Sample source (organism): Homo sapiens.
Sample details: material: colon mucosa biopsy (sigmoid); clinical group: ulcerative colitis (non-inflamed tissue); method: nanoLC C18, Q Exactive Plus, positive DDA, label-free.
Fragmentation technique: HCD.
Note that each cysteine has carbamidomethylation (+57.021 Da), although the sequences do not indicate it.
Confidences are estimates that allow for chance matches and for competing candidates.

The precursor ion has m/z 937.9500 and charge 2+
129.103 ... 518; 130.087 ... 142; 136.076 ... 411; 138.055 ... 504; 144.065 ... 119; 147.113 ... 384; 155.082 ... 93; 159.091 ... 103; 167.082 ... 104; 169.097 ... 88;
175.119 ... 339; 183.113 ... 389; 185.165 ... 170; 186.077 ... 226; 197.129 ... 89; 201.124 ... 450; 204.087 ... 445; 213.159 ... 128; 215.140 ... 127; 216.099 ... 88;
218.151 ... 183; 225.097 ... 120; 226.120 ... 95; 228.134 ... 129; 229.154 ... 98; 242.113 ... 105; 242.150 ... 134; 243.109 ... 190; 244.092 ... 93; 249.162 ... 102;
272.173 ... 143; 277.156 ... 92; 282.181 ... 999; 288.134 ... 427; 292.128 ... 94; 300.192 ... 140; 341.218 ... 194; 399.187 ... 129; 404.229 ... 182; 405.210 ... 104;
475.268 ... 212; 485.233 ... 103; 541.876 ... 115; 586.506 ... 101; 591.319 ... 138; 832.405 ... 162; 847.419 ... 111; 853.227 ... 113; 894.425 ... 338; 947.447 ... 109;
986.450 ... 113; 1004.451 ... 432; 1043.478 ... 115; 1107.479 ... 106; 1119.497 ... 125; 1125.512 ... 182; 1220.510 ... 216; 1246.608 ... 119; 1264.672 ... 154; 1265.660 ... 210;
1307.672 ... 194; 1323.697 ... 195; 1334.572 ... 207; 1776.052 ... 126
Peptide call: VTVLQNTDGN(+0.98)NNEAWAK
ID confidence: good, 90%
Next best: VTVLQNTDGNN(+0.98)NEAWAK - speculative, 5%
Mods: deamidation on N10
Molecular formula: C79H123N23O30
Taxon: Homo sapiens
Labelled peaks (best match): 282.181: b3-H2O | 129.103: y1-H2O | 201.124: b2 | 1004.451: y9 | 183.113: b2-H2O | 147.113: y1 | 1220.510: y11 | 475.268: y4 | 1334.572: y12 | 341.218: internal-VLQ | 218.151: y2 | 404.229: y3 | 832.405: y7 | 130.087: y1-NH3 | 300.192: b3 | 986.450: y9-H2O | 159.091: imm(W)